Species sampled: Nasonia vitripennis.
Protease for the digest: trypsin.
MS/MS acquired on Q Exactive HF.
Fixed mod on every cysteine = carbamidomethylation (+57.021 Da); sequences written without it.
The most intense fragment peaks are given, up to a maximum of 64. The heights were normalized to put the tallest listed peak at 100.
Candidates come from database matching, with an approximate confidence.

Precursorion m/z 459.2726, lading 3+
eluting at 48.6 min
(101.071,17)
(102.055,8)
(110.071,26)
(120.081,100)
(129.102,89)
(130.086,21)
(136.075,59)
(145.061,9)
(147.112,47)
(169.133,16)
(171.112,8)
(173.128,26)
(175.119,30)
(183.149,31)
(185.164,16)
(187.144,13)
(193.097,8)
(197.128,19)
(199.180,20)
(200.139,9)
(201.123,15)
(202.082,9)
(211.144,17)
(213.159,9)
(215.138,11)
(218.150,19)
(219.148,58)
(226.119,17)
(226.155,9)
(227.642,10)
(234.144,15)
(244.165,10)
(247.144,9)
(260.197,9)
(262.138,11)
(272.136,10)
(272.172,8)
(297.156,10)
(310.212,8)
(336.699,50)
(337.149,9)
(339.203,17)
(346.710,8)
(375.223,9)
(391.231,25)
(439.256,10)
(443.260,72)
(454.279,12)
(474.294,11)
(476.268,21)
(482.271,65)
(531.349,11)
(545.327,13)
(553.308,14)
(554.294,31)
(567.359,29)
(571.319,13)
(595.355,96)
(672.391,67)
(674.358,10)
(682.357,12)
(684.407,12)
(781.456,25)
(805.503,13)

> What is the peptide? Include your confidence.
DRPLLPLQPQAK
Probability correct: 99%
Other possibilities: none in contention

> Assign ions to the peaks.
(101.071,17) imm. Q
(102.055,8) unknown
(110.071,26) unknown
(120.081,100) unknown
(129.102,89) y1-18
(130.086,21) y1-17
(136.075,59) unknown
(145.061,9) unknown
(147.112,47) y1
(169.133,16) unknown
(171.112,8) unknown
(173.128,26) unknown
(175.119,30) unknown
(183.149,31) unknown
(185.164,16) unknown
(187.144,13) unknown
(193.097,8) unknown
(197.128,19) unknown
(199.180,20) unknown
(200.139,9) y2-18
(201.123,15) y2-17
(202.082,9) unknown
(211.144,17) unknown
(213.159,9) unknown
(215.138,11) unknown
(218.150,19) y2
(219.148,58) unknown
(226.119,17) unknown
(226.155,9) unknown
(227.642,10) unknown
(234.144,15) unknown
(244.165,10) unknown
(247.144,9) unknown
(260.197,9) unknown
(262.138,11) unknown
(272.136,10) b2
(272.172,8) unknown
(297.156,10) internal-PQA
(310.212,8) unknown
(336.699,50) unknown
(337.149,9) unknown
(339.203,17) internal-PLQ
(346.710,8) b6^2+
(375.223,9) unknown
(391.231,25) y7^2+
(439.256,10) y8-17^2+
(443.260,72) y4
(454.279,12) a4
(474.294,11) unknown
(476.268,21) unknown
(482.271,65) b4
(531.349,11) unknown
(545.327,13) unknown
(553.308,14) unknown
(554.294,31) y5-17
(567.359,29) a5
(571.319,13) y5
(595.355,96) b5
(672.391,67) unknown
(674.358,10) unknown
(682.357,12) unknown
(684.407,12) y6
(781.456,25) y7
(805.503,13) unknown

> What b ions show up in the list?
b2, b4, b5 and b6.